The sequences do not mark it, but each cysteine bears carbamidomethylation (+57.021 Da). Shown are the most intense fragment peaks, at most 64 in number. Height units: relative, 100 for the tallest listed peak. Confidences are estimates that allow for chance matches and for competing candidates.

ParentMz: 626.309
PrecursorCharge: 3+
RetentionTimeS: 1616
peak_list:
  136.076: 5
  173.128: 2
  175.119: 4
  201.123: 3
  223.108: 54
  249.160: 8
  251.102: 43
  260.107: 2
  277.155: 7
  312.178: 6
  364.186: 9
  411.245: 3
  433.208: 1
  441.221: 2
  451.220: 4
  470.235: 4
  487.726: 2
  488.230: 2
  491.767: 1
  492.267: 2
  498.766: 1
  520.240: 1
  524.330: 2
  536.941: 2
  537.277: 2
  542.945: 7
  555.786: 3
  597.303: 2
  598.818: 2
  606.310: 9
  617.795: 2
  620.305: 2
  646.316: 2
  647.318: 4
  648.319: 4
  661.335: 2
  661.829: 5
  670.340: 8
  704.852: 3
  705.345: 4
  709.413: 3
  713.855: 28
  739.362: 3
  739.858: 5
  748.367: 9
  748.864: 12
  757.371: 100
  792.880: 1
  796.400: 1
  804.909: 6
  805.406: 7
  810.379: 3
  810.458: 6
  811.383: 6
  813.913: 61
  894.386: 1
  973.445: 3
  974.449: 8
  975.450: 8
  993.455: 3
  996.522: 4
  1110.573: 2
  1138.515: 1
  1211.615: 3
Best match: SYISSQTNGETGQLVHR (prob. 99%)
Modified residues: none
Calculated mass: 1875.9075 Da
Explained intensity: 85%
Neutral mass: 1875.905 Da
Peak labels:
136.076  imm(Y)
173.128  int IS-28
175.119  y1
201.123  int IS
223.108  a2
249.160  int YI-28
251.102  b2
277.155  int YI
312.178  y2
364.186  b3
411.245  y3
433.208  b4-18
451.220  b4
498.766  y9^2
520.240  b5-18
524.330  y4
542.945  y15^3
555.786  y10^2
597.303  y11-18^2
606.310  y11^2
620.305  p-18^3
661.335  y12-18^2
661.829  y12-17^2
670.340  y12^2
704.852  y13-18^2
705.345  y13-17^2
709.413  y6
713.855  y13^2
748.367  y14-18^2
748.864  y14-17^2
757.371  y14^2
804.909  y15-18^2
805.406  y15-17^2
810.458  y7
813.913  y15^2
996.522  y9
1110.573  y10
1211.615  y11

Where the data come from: Experimental condition: run type: standard. Fragmentation | HCD. The sample consists of synthetic peptides.